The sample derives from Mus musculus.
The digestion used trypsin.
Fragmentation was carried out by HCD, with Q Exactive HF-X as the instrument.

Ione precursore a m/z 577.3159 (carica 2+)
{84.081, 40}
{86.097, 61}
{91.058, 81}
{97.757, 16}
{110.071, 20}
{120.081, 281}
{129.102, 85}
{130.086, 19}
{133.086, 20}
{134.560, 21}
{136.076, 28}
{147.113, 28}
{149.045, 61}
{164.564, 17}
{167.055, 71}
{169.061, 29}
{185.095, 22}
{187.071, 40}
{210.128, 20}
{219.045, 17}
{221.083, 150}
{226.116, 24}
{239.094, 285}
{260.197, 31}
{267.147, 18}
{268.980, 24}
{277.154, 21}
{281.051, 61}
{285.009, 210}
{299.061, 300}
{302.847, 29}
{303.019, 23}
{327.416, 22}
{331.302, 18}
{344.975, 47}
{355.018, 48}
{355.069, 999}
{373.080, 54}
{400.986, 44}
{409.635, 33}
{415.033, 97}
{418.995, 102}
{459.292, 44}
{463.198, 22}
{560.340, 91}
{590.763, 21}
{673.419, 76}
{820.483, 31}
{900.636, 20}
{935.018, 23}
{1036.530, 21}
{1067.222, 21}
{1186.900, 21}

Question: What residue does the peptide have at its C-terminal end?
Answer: K = lysine.

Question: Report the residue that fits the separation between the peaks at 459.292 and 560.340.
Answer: Between the peaks lies a gap of 101.048, matching threonine (T), for which the residue mass is 101.048.

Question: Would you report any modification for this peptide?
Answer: Nope.

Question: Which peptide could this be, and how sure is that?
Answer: EGFFLTAQLK (99%)

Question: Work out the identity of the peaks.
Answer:
* 84.081 = immonium K-17
* 86.097 = immonium L/I
* 120.081 = immonium F
* 129.102 = y(1)-18
* 130.086 = y(1)-17
* 147.113 = y(1)
* 169.061 = b(2)-18
* 187.071 = b(2)
* 260.197 = y(2)
* 459.292 = y(4)
* 463.198 = b(4)-18
* 560.340 = y(5)
* 673.419 = y(6)